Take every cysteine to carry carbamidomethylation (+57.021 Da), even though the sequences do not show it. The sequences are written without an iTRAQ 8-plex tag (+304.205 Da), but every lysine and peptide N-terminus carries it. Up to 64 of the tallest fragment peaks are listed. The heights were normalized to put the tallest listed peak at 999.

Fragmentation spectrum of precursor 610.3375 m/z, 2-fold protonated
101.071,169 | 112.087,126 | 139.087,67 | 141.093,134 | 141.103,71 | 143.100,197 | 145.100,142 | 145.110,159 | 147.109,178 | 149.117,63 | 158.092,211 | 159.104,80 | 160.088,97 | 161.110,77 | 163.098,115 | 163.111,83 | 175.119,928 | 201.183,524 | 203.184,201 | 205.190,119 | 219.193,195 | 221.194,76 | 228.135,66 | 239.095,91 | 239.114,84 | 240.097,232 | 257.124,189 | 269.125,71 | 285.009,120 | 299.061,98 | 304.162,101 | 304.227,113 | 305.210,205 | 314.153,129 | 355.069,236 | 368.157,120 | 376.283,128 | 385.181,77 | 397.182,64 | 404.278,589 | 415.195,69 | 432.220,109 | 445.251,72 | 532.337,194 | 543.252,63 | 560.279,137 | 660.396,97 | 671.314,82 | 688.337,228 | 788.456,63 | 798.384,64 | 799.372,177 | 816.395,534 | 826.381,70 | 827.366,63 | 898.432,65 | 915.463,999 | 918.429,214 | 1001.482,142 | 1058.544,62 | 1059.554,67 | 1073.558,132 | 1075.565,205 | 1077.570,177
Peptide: VQQQQER
Estimated probability: 99%
Calculated mass: 1218.6624 Da | Error: -1.6 ppm | Explained intensity: 40% | Bond coverage: 6 of 6 | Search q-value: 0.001 | Organism: Microcystis aeruginosa | Measured neutral mass: 1218.660 Da
Matched peaks:
immonium Q	101.071
immonium R-NH3	112.087
y1-NH3	158.092
y1	175.119
y2	304.162
cleaved tag	305.210
a1	376.283
int. QQQ	385.181
b1	404.278
y3-NH3	415.195
y3	432.220
b2	532.337
y4-NH3	543.252
y4	560.279
b3	660.396
y5-NH3	671.314
y5	688.337
b4	788.456
y6-H2O	798.384
y6-NH3	799.372
y6	816.395

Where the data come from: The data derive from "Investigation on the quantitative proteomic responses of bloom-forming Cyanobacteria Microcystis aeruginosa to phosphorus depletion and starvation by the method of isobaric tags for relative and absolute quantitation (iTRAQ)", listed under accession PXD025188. The sample was prepared from Microcystis aeruginosa. The study asks how phosphorus limitation changes the proteome of the bloom-forming cyanobacterium Microcystis aeruginosa FACHB-905 and its microcystin production. Cultures were grown for 7 days at 5.4, 0.054 or 0 mg/L phosphorus, and biological replicates were combined in one 8-plex iTRAQ experiment. The runs are the 15 SCX fractions of that single labelled mixture. Experimental condition: strain: FACHB-905; material: cells; medium: BG-11 with varied phosphorus; time: 7 days; mixed conditions: phosphorus 5.4 mg/L (2 replicates), 0.054 mg/L (3 replicates), 0 mg/L (3 replicates); fraction: SCX fraction 7. Protein cleavage by trypsin. For these measurements the instrument was Q Exactive HF and fragmentation was done by HCD.